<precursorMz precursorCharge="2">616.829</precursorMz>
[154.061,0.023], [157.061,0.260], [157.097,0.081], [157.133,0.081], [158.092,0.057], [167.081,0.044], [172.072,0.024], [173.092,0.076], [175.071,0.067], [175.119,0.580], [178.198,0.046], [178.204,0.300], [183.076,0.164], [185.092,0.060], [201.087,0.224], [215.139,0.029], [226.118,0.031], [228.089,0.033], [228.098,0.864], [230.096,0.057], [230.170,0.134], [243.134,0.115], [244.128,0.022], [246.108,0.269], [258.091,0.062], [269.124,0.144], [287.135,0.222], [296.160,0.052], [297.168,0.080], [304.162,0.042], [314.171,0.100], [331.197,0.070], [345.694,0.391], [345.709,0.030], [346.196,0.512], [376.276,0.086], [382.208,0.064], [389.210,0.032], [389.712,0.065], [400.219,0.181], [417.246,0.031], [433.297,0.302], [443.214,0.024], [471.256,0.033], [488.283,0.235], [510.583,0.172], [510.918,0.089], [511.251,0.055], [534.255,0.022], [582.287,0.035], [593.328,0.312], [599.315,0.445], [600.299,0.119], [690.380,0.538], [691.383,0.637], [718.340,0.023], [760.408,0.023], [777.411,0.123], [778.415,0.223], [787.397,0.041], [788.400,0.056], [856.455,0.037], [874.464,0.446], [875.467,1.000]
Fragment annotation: {"y1+ +K[TMT6plex]": 376.276, "y2+ +G": 433.297, "y3+ +C[Carbamidomethyl]": 593.328, "y4+ +P": 690.380, "y5+ +S": 777.411, "y5++": 389.210, "y6+ +P": 874.464, "b2+ +SS": 175.071, "b3+ +A": 246.108, "y6-H2O+": 856.455, "b2-H2O+": 157.061, "b3-H2O+": 228.098, "cleaved tag": 230.170}
ID: SSAIPSPC[Carbamidomethyl]GK[TMT6plex] [secure, 99%]
Modified residues: carbamidomethylation on C8 and a TMT 6/10/11-plex tag on K10; Calculated mass: 1231.6434 Da; Share of listed intensity explained: 32%; Backbone bonds with an ion: 8 of 9; Species: Mus musculus; Measured neutral mass: 1231.643 Da

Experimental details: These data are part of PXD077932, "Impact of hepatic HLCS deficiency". Sample organism: Mus musculus. Experimental condition: run type: fraction series; material: liver; genotype: Hlcs floxed; time: 24 h fasted; tmt mix: eGFP-injected control and iCre-injected Hlcs liver knockout; fraction: 21. Digestion enzyme: trypsin. Instrument: Orbitrap Fusion Lumos; fragmentation: HCD.